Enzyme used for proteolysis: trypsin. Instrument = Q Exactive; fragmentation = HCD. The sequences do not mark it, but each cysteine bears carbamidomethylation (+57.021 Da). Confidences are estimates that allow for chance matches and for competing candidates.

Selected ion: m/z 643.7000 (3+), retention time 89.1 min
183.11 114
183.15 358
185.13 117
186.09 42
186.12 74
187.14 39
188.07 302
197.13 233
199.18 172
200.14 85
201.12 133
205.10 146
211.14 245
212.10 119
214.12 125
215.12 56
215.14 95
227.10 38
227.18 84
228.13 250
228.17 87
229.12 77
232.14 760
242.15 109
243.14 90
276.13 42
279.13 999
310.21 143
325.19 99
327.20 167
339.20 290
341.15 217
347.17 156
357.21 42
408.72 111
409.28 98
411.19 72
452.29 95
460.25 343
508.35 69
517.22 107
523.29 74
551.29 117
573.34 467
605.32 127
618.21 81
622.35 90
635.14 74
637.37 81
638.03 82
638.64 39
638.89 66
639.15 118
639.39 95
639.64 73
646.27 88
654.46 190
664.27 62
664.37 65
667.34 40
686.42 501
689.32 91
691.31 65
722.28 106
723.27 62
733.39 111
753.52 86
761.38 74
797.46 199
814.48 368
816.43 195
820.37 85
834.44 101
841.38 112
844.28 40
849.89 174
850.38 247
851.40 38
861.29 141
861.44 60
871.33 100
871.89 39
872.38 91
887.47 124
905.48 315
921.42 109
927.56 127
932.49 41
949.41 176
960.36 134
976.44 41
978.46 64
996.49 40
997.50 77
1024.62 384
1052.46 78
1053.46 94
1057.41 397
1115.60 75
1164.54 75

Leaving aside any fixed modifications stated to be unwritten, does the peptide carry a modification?
None to report.

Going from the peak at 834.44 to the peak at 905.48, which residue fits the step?
The peaks are 71.04 apart, matching alanine (A) with residue mass 71.04.

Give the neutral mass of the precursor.
1928.078 Da = 3 × (m/z − 1.00728).

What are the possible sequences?
KLDTFQTAPLQLILDGR (99%)

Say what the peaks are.
232.14 -> y2 +GR, 347.17 -> y3 +D, 460.25 -> y4 +L, 573.34 -> y5 +I, 686.42 -> y6 +L, 814.48 -> y7 +Q, 927.56 -> y8 +L, 1024.62 -> y9 +P, 357.21 -> b3 +KLD, 733.39 -> b6 +TFQ, 834.44 -> b7 +T, 905.48 -> b8 +A, 215.12 -> y2-NH3, 339.20 -> b3-H2O, 816.43 -> b7-H2O, 408.72 -> b7-H2O 2+, 887.47 -> b8-H2O, 452.29 -> internal-PLQL

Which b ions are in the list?
b3, b6, b7 and b8.

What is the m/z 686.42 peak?
m/z 686.42 is due to y6, that is, the last 6 residues (LILDGR), charge 1+.